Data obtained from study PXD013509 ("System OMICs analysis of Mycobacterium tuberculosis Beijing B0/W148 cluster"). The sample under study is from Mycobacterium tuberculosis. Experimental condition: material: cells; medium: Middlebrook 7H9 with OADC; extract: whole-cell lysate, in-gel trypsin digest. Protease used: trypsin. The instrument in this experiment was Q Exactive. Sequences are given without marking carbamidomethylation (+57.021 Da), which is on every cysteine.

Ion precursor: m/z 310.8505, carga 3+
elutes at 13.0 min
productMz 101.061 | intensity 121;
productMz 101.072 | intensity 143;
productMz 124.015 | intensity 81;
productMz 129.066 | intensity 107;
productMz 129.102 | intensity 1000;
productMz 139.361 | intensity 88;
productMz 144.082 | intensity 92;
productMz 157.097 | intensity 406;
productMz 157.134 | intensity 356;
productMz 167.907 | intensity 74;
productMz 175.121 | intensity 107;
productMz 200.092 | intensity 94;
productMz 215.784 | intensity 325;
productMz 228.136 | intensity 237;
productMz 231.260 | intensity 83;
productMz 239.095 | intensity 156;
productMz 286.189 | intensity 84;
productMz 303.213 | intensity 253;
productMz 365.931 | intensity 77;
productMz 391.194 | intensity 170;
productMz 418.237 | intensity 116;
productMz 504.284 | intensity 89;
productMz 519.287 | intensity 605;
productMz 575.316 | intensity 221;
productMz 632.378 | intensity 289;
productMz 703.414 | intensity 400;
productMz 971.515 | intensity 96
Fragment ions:
  303.213 y2
  418.237 y3
  519.287 y4
  632.378 y5
  703.414 y6
  129.066 b2
  228.136 b3
  129.102 y1-H2O
  286.189 y2-NH3
  101.072 a2
Leading candidate: AGVALTDRK (0.99)
Theoretical neutral mass: 929.5294 Da
Share of listed intensity explained: 55%
Backbone bonds with an ion: 6 of 8
Protein match: Dihydrolipoyl dehydrogenase (lpdC, P9WHH9)
Protein positions: 281-289
Order not shown by the fragments: A1-G2, R8-K9